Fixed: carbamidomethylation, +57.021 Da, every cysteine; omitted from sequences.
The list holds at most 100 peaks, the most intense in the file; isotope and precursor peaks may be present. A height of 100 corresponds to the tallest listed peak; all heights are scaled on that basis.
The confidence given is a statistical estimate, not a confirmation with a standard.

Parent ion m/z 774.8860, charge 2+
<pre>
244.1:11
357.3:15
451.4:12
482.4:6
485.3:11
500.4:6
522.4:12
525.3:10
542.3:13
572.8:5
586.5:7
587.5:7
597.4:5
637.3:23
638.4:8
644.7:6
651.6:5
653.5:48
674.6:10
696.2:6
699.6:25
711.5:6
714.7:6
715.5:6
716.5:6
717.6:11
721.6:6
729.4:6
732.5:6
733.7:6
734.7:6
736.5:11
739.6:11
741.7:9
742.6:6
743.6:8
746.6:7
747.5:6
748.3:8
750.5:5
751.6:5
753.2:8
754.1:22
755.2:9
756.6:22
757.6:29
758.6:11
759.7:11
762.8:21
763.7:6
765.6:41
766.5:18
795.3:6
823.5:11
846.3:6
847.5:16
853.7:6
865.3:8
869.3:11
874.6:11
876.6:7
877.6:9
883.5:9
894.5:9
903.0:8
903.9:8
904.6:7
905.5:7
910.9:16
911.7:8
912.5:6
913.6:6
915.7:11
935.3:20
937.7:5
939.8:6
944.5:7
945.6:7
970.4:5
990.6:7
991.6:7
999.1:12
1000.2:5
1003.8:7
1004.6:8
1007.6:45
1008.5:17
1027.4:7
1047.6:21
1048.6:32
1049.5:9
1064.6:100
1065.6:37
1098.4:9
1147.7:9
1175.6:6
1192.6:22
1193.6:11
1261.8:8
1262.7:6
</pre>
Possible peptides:
1. DQLQGPSSVDAYIR, 99%
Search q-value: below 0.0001 | Protein: Phosphoinositide phospholipase C (CGI_10013004, K1PZR1) | Protein positions: 411-424 | Precursor neutral mass: 1547.757 Da | Residues the ladder does not order: P6-S7, I13-R14
Peak annotations: 451.4 is y3 | 522.4 is y4 | 637.3 is y5 | 736.5 is y6 | 823.5 is y7 | 1007.6 is y9 | 1064.6 is y10 | 1192.6 is y11 | 653.5 is y12(2+) | 717.6 is y13(2+) | 244.1 is b2 | 357.3 is b3 | 485.3 is b4 | 542.3 is b5 | 912.5 is b9 | 1027.4 is b10 | 1261.8 is b12 | 990.6 is y9-NH3 | 1047.6 is y10-NH3 | 1175.6 is y11-NH3 | 525.3 is b5-NH3 | 894.5 is b9-H2O | 765.6 is precursor-H2O(2+) | 638.4 is y5+i | 1008.5 is y9+i | 1065.6 is y10+i | 1193.6 is y11+i | 1262.7 is b12+i

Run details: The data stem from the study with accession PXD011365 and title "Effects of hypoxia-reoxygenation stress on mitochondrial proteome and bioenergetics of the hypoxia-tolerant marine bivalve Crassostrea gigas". The sample was taken from Magallana gigas. Sample conditions: material: gill mitochondria; extract: phosphoprotein-enriched mitochondrial proteins. The peptides result from digestion with trypsin. Fragment m/z values are accurate only to about 0.5.